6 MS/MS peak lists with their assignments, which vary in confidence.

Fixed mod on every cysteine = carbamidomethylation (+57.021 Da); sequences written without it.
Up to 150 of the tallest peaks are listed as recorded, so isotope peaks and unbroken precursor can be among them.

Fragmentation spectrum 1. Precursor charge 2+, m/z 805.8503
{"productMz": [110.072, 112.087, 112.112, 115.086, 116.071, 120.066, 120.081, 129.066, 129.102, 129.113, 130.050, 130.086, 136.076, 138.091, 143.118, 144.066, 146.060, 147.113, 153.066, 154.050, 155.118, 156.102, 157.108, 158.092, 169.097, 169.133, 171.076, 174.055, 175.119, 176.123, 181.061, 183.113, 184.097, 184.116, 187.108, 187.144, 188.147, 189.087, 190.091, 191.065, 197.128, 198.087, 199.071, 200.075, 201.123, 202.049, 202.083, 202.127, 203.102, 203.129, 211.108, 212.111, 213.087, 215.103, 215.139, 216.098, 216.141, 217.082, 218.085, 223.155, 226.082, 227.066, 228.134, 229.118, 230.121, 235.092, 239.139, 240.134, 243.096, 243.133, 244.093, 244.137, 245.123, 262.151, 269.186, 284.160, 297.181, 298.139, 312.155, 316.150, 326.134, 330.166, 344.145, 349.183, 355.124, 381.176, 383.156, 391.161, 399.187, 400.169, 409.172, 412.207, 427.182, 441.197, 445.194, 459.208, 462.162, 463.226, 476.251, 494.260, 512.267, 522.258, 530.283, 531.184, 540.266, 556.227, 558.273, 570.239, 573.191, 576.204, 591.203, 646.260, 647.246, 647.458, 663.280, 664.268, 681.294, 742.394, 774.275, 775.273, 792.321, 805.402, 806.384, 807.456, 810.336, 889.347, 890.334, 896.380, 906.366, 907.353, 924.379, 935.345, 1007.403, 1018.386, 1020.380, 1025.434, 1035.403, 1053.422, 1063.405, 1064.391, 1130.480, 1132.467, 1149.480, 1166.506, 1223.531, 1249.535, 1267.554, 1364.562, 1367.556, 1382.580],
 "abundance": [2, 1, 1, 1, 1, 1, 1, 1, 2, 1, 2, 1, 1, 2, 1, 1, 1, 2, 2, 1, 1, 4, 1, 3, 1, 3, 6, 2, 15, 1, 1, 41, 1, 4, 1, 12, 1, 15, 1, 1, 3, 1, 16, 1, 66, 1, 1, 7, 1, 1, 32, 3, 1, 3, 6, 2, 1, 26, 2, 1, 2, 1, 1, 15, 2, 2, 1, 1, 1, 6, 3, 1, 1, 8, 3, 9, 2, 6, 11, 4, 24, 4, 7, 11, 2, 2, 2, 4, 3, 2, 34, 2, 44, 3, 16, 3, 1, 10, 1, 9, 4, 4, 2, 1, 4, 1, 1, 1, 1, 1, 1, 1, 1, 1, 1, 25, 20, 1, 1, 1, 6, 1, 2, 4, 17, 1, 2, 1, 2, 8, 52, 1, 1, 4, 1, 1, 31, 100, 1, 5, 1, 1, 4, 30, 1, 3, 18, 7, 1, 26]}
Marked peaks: 175.119 -> y1 +R, 262.151 -> y2 +S, 349.183 -> y3 +S, 463.226 -> y4 +N, 681.294 -> y5 +W[Dioxidation], 810.336 -> y6 +E, 924.379 -> y7 +N, 1053.422 -> y8 +E, 1166.506 -> y9 +I, 1267.554 -> y10 +T, 1382.580 -> y11 +D, 229.118 -> b2 +EV, 344.145 -> b3 +D, 445.194 -> b4 +T, 558.273 -> b5 +I, 157.108 -> y1-18, 158.092 -> y1-17, 245.123 -> y2-17, 663.280 -> y5-18, 664.268 -> y5-17, 792.321 -> y6-18, 906.366 -> y7-18, 907.353 -> y7-17, 1035.403 -> y8-18, 1149.480 -> y9-17, 1249.535 -> y10-18, 1364.562 -> y11-18, 211.108 -> b2-18, 326.134 -> b3-18, 427.182 -> b4-18, 540.266 -> b5-18, 201.123 -> a2, 316.150 -> a3, 530.283 -> a5, 187.108 -> int(VD-28), 187.144 -> int(TI-28), 189.087 -> int(DT-28), 197.128 -> int(TI-18), 199.071 -> int(DT-18), 202.083 -> int(NS), 215.103 -> int(VD), 215.139 -> int(TI), 216.098 -> int(EN-28), 217.082 -> int(DT), 226.082 -> int(EN-18), 243.133 -> int(IE), 244.093 -> int(EN), 312.155 -> int(DTI-18), 330.166 -> int(DTI), 459.208 -> int(DTIE), 462.162 -> int(NEW[Dioxidation]), 576.204 -> int(NEW[Dioxidation]N), 591.203 -> int(ENEW[Dioxidation]), 112.087 -> imm(R-17), 129.113 -> imm(R), 176.123 -> y1 isotope, 188.147 -> int(TI-28) isotope, 190.091 -> int(DT-28) isotope, 200.075 -> int(DT-18) isotope, 202.127 -> a2 isotope, 203.129 -> a2 2nd isotope, 212.111 -> b2-18 isotope, 216.141 -> int(TI) isotope, 218.085 -> int(DT) isotope, 230.121 -> b2 isotope, 244.137 -> int(IE) isotope
Call: EVDTIENEW[Dioxidation]NSSR
Match probability: 90%
Runners-up: -
Backbone bonds with an ion: 11 of 12; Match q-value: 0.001; Residues the ladder does not order: E1-V2

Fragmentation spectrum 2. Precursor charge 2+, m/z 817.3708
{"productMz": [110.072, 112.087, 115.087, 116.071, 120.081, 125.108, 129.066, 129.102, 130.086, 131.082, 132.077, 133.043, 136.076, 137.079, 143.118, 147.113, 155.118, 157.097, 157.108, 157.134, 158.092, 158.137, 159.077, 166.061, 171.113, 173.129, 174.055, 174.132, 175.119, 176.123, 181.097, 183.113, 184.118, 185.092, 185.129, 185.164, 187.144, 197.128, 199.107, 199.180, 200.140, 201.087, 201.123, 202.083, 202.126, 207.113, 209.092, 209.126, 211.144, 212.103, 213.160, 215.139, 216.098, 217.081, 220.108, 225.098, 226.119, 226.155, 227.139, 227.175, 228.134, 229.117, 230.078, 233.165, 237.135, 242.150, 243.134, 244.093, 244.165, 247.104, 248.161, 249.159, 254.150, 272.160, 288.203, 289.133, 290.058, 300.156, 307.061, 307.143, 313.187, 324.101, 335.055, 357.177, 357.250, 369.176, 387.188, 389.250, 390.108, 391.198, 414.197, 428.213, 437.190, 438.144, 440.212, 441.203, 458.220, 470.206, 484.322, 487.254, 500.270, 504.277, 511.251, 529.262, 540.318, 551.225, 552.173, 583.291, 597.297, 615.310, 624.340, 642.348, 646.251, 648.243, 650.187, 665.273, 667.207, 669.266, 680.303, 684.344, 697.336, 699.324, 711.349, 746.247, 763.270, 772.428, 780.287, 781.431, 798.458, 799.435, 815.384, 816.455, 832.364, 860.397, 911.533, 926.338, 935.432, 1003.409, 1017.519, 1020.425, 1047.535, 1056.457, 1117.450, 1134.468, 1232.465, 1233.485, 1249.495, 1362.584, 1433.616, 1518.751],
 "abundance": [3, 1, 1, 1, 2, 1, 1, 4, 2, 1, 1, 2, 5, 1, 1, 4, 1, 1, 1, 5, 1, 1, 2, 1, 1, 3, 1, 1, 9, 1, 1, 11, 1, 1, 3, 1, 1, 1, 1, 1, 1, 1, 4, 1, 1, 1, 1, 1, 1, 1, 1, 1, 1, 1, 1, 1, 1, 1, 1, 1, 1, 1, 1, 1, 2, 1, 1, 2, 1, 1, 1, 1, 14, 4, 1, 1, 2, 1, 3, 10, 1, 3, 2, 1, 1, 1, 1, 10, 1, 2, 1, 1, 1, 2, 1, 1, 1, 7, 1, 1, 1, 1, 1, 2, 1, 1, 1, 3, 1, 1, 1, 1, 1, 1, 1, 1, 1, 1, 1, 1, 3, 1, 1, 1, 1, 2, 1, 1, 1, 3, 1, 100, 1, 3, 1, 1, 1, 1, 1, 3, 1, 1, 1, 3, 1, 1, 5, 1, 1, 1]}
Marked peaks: 147.113 -> y1 +K, 307.143 -> y2 +C, 470.206 -> y3 +Y, 583.291 -> y4 +L, 697.336 -> y5 +N, 860.397 -> y6 +Y, 1020.425 -> y7 +C, 1134.468 -> y8 +N, 1249.495 -> y9 +D, 1362.584 -> y10 +L, 1433.616 -> y11 +A, 201.123 -> b2 +LS, 272.160 -> b3 +A, 500.270 -> b5 +LD, 129.102 -> y1-18, 130.086 -> y1-17, 289.133 -> y2-18, 680.303 -> y5-17, 1003.409 -> y7-17, 1117.450 -> y8-17, 1232.465 -> y9-17, 183.113 -> b2-18, 254.150 -> b3-18, 173.129 -> a2, 244.165 -> a3, 131.082 -> int(SA-28), 157.134 -> int(AL-28), 159.077 -> int(SA), 185.129 -> int(AL), 200.140 -> int(NL-28), 202.083 -> int(DN-28), 228.134 -> int(NL), 229.117 -> int(LD), 230.078 -> int(DN), 300.156 -> int(ALD), 324.101 -> int(CY), 387.188 -> int(SALD), 390.108 -> int(DNC), 391.198 -> int(YNL), 414.197 -> int(ALDN), 438.144 -> int(NCY), 551.225 -> int(CYNL), 133.043 -> imm(C(cam)), 136.076 -> imm(Y), 137.079 -> imm(Y) isotope, 158.137 -> int(AL-28) isotope, 174.132 -> a2 isotope, 184.118 -> b2-18 isotope, 202.126 -> b2 isotope
Call: LSALDNCYNLYCK
Match probability: 99%
Runners-up: -
Backbone bonds with an ion: 11 of 12; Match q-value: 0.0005; Residues the ladder does not order: L1-S2

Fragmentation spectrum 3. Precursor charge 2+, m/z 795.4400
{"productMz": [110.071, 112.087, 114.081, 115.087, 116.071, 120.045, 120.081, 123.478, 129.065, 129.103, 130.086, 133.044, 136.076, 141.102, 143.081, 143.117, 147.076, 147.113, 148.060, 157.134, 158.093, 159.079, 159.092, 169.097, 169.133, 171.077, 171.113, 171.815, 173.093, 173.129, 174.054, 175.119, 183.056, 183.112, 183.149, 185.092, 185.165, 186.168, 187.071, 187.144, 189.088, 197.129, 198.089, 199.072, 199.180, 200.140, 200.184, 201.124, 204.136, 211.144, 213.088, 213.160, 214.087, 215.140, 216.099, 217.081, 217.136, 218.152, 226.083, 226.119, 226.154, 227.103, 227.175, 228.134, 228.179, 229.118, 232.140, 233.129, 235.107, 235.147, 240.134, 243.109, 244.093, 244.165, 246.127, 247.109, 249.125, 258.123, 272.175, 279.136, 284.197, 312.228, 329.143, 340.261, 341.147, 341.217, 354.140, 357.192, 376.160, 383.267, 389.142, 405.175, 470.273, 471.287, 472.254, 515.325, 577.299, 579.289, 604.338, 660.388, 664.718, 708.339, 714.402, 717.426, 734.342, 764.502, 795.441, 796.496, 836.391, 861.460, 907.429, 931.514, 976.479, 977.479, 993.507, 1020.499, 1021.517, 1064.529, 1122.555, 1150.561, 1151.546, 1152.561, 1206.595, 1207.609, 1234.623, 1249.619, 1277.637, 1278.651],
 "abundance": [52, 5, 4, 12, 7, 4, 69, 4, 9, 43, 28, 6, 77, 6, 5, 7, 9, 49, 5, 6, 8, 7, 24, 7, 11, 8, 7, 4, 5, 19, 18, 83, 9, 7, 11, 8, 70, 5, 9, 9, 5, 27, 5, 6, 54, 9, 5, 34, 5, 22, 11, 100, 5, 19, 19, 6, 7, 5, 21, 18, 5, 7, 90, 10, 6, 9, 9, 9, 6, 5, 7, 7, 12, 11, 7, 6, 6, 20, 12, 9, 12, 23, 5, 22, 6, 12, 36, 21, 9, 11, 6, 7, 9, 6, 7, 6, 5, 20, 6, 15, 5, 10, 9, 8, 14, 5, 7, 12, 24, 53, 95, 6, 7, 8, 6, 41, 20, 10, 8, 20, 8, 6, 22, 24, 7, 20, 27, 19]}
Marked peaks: 175.119 -> y1 +R, 579.289 -> y5, 708.339 -> y6 +E, 836.391 -> y7 +Q, 907.429 -> y8 +A, 1020.499 -> y9 +I, 1206.595 -> y10 +W, 1277.637 -> y11 +A, 213.160 -> b2 +VL, 312.228 -> b3 +V, 383.267 -> b4 +A, 158.093 -> y1-17, 185.165 -> a2, 284.197 -> int(LVA), 329.143 -> int(AQE), 357.192 -> int(VAW), 470.273 -> int(LVAW), 112.087 -> imm(R-17), 159.092 -> imm(W), 186.168 -> a2 isotope, 1207.609 -> y10 isotope, 1278.651 -> y11 isotope
Call: VLVAWIAQETTAMR at M+1
Match probability: 90%
Runners-up: -
Backbone bonds with an ion: 9 of 13; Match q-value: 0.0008; Residues the ladder does not order: V1-L2, T10-M13

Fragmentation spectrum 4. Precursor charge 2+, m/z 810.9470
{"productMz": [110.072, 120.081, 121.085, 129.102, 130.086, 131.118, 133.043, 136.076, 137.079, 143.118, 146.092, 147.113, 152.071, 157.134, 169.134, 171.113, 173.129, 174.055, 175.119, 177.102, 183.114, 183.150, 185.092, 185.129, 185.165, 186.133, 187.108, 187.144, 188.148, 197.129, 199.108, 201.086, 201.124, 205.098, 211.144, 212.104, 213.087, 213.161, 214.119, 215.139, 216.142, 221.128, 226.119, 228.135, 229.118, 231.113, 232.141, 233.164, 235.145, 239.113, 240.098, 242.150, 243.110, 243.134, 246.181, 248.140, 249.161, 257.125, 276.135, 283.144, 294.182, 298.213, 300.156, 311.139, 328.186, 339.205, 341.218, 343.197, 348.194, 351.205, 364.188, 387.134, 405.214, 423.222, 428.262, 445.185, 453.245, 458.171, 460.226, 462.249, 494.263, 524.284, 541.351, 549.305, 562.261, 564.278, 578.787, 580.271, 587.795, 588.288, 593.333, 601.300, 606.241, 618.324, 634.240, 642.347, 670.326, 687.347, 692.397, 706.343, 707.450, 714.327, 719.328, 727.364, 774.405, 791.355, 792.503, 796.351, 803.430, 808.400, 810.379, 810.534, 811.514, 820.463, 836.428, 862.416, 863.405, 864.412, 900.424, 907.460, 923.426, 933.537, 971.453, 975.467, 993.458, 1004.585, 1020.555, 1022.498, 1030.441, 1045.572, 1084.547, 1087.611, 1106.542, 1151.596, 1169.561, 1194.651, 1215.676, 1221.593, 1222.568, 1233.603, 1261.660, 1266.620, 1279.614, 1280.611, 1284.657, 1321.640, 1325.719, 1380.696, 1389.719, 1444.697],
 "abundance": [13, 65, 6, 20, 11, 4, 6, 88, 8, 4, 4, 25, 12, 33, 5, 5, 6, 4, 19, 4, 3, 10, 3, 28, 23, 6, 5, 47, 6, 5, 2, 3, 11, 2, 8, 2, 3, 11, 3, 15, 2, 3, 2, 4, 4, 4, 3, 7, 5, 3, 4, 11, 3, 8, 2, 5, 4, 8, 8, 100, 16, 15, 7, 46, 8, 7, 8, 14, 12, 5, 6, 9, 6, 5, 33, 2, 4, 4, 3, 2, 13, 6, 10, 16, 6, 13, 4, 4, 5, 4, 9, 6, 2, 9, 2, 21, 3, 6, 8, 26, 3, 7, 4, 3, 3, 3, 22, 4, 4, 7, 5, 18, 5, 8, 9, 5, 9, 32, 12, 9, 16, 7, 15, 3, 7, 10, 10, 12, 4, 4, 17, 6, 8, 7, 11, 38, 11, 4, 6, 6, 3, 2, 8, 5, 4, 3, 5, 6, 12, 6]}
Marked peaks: 147.113 -> y1 +K, 294.182 -> y2 +F, 423.222 -> y3 +E, 494.263 -> y4 +A, 593.333 -> y5 +V, 692.397 -> y6 +V, 820.463 -> y7 +Q, 933.537 -> y8 +L, 1004.585 -> y9 +A, 1151.596 -> y10 +M[Oxidation], 213.161 -> b2 +VL, 341.218 -> b3 +Q, 687.347 -> b6 +QM[Oxidation]A, 129.102 -> y1-18, 130.086 -> y1-17, 405.214 -> y3-18, 803.430 -> y7-17, 1087.611 -> y10-64, 1215.676 -> y11-64, 1261.660 -> y11-18, 1389.719 -> y12-18, 670.326 -> b6-17, 185.165 -> a2, 120.081 -> imm(F), 121.085 -> imm(F) isotope
Call: VLQQM[Oxidation]ALQVVAEFK at M+1
Match probability: 99%
Runners-up: -
Backbone bonds with an ion: 12 of 13; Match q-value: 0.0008; Residues the ladder does not order: V1-L2

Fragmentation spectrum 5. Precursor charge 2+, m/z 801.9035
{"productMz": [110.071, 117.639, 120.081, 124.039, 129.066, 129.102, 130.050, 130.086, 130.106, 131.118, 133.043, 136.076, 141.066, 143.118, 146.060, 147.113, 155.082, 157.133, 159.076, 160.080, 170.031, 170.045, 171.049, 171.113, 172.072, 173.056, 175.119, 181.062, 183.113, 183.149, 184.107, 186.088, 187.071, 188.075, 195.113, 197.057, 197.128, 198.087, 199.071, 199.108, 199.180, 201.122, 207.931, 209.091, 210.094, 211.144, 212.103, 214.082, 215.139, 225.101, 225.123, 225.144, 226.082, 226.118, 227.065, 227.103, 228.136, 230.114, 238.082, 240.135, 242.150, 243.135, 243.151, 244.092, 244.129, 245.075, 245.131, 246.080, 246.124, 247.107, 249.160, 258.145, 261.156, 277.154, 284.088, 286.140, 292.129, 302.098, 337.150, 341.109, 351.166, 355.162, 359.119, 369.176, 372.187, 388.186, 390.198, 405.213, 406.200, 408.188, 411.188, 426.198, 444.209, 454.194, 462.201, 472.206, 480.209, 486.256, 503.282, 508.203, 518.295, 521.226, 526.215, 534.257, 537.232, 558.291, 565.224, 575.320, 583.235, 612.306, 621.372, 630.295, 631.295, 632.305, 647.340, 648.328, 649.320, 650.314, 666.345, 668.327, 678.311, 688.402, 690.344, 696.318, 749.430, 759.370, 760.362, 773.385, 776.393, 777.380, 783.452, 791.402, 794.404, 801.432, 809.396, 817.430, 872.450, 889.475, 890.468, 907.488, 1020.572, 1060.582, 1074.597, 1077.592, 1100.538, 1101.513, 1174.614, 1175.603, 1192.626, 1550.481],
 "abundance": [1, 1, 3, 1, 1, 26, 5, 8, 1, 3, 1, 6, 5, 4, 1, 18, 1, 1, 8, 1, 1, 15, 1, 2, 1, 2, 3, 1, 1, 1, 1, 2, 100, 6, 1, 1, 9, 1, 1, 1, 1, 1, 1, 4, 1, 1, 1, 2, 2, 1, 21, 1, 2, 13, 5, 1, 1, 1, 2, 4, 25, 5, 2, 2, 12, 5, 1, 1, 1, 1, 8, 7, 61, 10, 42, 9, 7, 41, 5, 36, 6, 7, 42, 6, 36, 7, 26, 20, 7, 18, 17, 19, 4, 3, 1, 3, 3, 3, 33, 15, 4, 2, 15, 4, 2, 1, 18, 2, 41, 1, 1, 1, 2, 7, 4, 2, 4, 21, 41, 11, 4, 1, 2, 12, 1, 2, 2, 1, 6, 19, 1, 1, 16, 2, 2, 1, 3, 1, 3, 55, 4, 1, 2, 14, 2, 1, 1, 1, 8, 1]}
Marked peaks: 147.113 -> y1 +K, 261.156 -> y2 +N, 390.198 -> y3 +E, 503.282 -> y4 +L, 666.345 -> y5 +Y, 794.404 -> y6 +Q, 907.488 -> y7 +L, 1020.572 -> y8 +I, 1077.592 -> y9 +G, 1192.626 -> y10 +D, 243.135 -> b2 +EL, 411.188 -> b4 +GE[Dehydrated], 526.215 -> b5 +D, 583.235 -> b6 +G, 696.318 -> b7 +I, 809.396 -> b8 +L, 129.102 -> y1-18, 130.086 -> y1-17, 244.129 -> y2-17, 372.187 -> y3-18, 486.256 -> y4-17, 649.320 -> y5-17, 776.393 -> y6-18, 777.380 -> y6-17, 889.475 -> y7-18, 890.468 -> y7-17, 1174.614 -> y10-18, 1175.603 -> y10-17, 225.123 -> b2-18, 508.203 -> b5-18, 565.224 -> b6-18, 678.311 -> b7-18, 215.139 -> a2, 668.327 -> a7, 143.118 -> int(LG-28), 171.113 -> int(LG), 173.056 -> int(DG), 199.071 -> int(E[Dehydrated]D-28), 226.082 -> int(EN-18), 227.065 -> int(E[Dehydrated]D), 242.150 -> int(LQ), 244.092 -> int(EN), 249.160 -> int(YL-28), 277.154 -> int(YL), 284.088 -> int(GE[Dehydrated]D), 286.140 -> int(DGI), 292.129 -> int(QY), 341.109 -> int(GE[Dehydrated]DG), 388.186 -> int(YLE-18), 405.213 -> int(LQY), 406.200 -> int(YLE), 518.295 -> int(ILQY), 534.257 -> int(QYLE), 136.076 -> imm(Y), 130.106 -> y1-18 isotope, 243.151 -> int(LQ) isotope, 245.131 -> y2-17 isotope
Call: ELGE[Dehydrated]DGILQYLENK
Match probability: 75%
Runners-up: ELGED[Dehydrated]GILQYLENK (5%)

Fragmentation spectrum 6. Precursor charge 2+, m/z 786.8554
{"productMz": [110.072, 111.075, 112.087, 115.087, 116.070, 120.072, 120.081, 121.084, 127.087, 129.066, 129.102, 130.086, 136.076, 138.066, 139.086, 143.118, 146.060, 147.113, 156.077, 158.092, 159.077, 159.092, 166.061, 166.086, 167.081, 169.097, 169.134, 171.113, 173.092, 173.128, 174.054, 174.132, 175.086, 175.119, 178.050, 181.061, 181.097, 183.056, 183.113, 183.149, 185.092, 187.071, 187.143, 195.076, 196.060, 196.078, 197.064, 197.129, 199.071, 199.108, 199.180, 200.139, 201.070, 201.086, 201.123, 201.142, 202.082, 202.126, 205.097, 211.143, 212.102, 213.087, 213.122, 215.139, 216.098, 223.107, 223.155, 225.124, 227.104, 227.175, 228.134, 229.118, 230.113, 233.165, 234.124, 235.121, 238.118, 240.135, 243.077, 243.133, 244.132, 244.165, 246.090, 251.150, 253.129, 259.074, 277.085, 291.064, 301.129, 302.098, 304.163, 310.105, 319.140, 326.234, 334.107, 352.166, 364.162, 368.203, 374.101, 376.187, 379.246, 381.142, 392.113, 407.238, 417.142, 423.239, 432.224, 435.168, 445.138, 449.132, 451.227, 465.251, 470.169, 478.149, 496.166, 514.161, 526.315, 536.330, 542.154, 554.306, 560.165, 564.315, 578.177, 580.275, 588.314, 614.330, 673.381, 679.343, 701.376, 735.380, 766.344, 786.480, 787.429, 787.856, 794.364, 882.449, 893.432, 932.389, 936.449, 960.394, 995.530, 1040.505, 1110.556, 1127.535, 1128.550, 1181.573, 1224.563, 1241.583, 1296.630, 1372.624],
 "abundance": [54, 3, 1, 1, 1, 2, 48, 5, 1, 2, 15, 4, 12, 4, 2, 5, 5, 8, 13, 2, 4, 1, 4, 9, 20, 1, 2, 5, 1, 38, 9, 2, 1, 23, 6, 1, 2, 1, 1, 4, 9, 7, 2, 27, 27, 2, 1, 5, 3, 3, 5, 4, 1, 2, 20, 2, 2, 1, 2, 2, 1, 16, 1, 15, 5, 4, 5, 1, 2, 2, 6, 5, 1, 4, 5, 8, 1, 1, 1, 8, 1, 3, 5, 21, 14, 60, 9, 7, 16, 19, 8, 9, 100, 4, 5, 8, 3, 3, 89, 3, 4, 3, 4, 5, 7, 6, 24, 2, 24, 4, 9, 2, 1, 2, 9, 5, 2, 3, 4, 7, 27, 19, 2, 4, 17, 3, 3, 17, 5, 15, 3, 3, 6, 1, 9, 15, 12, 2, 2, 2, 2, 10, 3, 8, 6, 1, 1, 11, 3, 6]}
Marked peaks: 319.140 -> y2 +HY, 432.224 -> y3 +I, 588.314 -> y5 +GV, 735.380 -> y6 +F, 882.449 -> y7 +F, 995.530 -> y8 +I, 1110.556 -> y9 +D, 1296.630 -> y11 +DA, 277.085 -> b2 +EM[Oxidation], 392.113 -> b3 +D, 578.177 -> b5 +AD, 301.129 -> y2-18, 213.087 -> b2-64, 259.074 -> b2-18, 374.101 -> b3-18, 445.138 -> b4-18, 560.165 -> b5-18, 159.077 -> int(DA-28), 187.071 -> int(DA), 201.123 -> int(DI-28), 205.097 -> int(FG), 223.155 -> int(IH-28), 229.118 -> int(DI), 251.150 -> int(IH), 302.098 -> int(DAD), 304.163 -> int(FGV), 334.107 -> int(M[Oxidation]DA), 352.166 -> int(FFG), 376.187 -> int(DIF), 407.238 -> int(GVIH), 449.132 -> int(M[Oxidation]DAD), 465.251 -> int(IFFG), 110.072 -> imm(H), 120.081 -> imm(F), 136.076 -> imm(Y), 111.075 -> imm(H) isotope, 121.084 -> imm(F) isotope, 202.126 -> int(DI-28) isotope
Call: EM[Oxidation]DADIFFGVIHY
Match probability: 99%
Runners-up: -
Backbone bonds with an ion: 9 of 12; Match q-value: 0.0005; Residues the ladder does not order: E1-M2, G9-V10, H12-Y13

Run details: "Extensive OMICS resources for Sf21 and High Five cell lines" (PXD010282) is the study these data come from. The study covers Spodoptera frugiperda and Trichoplusia ni. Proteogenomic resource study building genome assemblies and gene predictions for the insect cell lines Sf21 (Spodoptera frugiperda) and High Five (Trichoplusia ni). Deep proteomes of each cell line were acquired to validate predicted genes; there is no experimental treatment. Cell pellets lysed by sonication in RapiGest, reduced/alkylated, TCA precipitated, LysC/trypsin digested, HLB desalted, offline high-pH RP fractionation into 10 pooled fractions; nanoLC-MS/MS DDA HCD on Orbitrap Fusion Lumos. Proteins were digested with trypsin. Where isotope peaks gave a fragment's charge, it was converted to its singly charged m/z.